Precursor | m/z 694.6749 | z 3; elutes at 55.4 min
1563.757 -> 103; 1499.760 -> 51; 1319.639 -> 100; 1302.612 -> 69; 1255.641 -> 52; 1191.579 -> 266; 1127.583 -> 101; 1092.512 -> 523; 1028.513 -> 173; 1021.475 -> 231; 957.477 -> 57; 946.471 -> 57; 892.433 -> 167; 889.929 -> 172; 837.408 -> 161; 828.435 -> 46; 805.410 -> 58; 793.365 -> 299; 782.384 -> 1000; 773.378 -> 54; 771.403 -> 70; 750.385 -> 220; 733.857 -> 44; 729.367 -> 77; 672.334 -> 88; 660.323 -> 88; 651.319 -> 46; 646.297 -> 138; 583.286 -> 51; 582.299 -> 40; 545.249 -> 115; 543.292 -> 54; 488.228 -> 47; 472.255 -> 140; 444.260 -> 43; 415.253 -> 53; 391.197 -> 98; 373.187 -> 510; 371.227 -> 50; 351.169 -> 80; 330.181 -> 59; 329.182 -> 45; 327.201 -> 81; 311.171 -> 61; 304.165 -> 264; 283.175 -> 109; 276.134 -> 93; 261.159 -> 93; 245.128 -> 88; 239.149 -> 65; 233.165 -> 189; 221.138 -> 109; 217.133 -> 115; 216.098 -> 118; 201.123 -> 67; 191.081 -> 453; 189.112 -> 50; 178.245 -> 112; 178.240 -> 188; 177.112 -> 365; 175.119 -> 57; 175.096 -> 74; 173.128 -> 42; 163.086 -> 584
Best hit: (carb)-FLSQPFQVAEVFTGHM(ox)GK [90%]
Mods: carbamylation on the N-terminus and oxidation on M16; Monoisotopic mass: 2081.0040 Da; Error: -0.6 ppm; Bonds covered: 15 of 17; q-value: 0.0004; Protein match: ATP synthase F(1) complex subunit beta, mitochondrial (ATP5F1B, P06576); Position in protein: 463-480
Peak annotations:
351.169: y3
488.228: y4
545.249: y5
646.297: y6
793.365: y7
892.433: y8
1021.475: y9
1092.512: y10
1191.579: y11
1319.639: y12
660.323: y12++
733.857: y13++
1563.757: y14
782.384: y14++
889.929: y16++
946.471: y17++
191.081: b1
304.165: b2
391.197: b3
582.299: y6-CH4SO
729.367: y7-CH4SO
828.435: y8-CH4SO
957.477: y9-CH4SO
1028.513: y10-CH4SO
1127.583: y11-CH4SO
1255.641: y12-CH4SO
1302.612: y12-NH3
651.319: y12-H2O++
1499.760: y14-CH4SO
750.385: y14-CH4SO++
773.378: y14-H2O++
837.408: y15-H2O++
373.187: b3-H2O
163.086: a1
173.128: int. LS-CO
201.123: int. LS
216.098: int. SQ
217.133: int. PF-CO
245.128: int. PF
276.134: int. FQ
311.171: int. LSQ-H2O
329.182: int. LSQ
472.255: int. PFQV
543.292: int. PFQVA
672.334: int. PFQVAE

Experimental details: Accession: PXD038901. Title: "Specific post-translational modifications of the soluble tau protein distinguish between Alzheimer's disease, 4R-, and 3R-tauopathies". Species sampled: Homo sapiens. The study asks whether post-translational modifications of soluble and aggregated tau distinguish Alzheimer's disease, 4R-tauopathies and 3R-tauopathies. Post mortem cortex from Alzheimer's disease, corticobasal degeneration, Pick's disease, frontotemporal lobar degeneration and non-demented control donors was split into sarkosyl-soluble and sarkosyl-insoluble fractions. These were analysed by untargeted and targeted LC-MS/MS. Experimental condition: material: post mortem brain cortex. The protease here was trypsin. Setup: Orbitrap Fusion Lumos, HCD.